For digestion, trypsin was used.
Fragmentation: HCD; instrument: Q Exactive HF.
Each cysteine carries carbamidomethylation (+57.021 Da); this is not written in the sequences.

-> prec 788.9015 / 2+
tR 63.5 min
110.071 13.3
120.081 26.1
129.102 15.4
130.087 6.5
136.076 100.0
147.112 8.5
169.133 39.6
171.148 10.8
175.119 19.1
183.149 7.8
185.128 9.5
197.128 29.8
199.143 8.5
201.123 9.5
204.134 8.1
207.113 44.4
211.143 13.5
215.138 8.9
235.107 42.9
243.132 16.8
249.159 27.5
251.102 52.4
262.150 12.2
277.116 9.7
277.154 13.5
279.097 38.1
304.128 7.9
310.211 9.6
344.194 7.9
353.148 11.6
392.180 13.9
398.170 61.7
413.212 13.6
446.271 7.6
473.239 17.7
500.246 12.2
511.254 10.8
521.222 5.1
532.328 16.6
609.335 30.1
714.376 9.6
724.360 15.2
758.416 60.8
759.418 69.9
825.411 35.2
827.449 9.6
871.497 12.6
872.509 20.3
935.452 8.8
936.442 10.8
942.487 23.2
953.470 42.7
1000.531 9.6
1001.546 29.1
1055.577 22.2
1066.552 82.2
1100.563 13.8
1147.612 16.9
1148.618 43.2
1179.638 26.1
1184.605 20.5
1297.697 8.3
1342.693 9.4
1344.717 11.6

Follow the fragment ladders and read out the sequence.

The 2+ precursor ion, m/z 788.9015, has neutral mass 1575.788 Da.

y-ion ladder, read starting at the C-terminus, from H2O plus a proton (19.018):
y1 175.119: +156.101 = R
y2 262.150: +87.031 = S
y4 446.271: +184.121 = a gap (could be A + L/I, in either order)
y5 609.335: +163.064 = Y
y6 724.360: +115.025 = D
y7 825.411: +101.051 = T
y8 953.470: +128.059 = Q
y9 1066.552: +113.082 = L/I
y10 1179.638: +113.086 = L/I
y11 1342.693: +163.055 = Y
Mass difference, last y ion to MH+: 234.10 = a gap (could be A + Y, or F + S, or H + P, in either order)

b ions: N-terminus first, starting mass one proton (1.007):
b2 235.107: +234.100 = a gap (could be A + Y, or F + S, or H + P, in either order)
b3 398.170: +163.063 = Y
b4 511.254: +113.084 = L/I

Result: [234.100 Da]YLLQTDY[184.121 Da]SR, incomplete where a mass is shown. Leu and Ile weigh the same, so both are written L.

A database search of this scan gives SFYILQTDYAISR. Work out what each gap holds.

- SF: calculated 234.100, observed 234.100
- AI: calculated 184.121, observed 184.121
Whole peptide: calculated 1575.793 Da, measured 1575.788.

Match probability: 0.99
Marked peaks:
Y immonium: 136.076
y9: 1066.552
b3: 398.170
a2: 207.113
b2: 235.107
y8: 953.470
y7: 825.411
y5: 609.335
int YI-CO: 249.159
F immonium: 120.081
y10: 1179.638
y1: 175.119
y6: 724.360
y7(2+): 413.212
int YI: 277.154
y2: 262.150
y8-NH3: 936.442
b4: 511.254
int AI: 185.128
int IS: 201.123
y11: 1342.693
y8-H2O: 935.452
y4: 446.271
Probable second peptide in the scan: DYLELDLTLSHEK, charge 2, m/z 788.40; its peaks: y1 147.112, b2 279.097, b3 392.180, y4 500.246, b4 521.222, y6 714.376, y8 942.487, y9 1055.577, y11 1297.697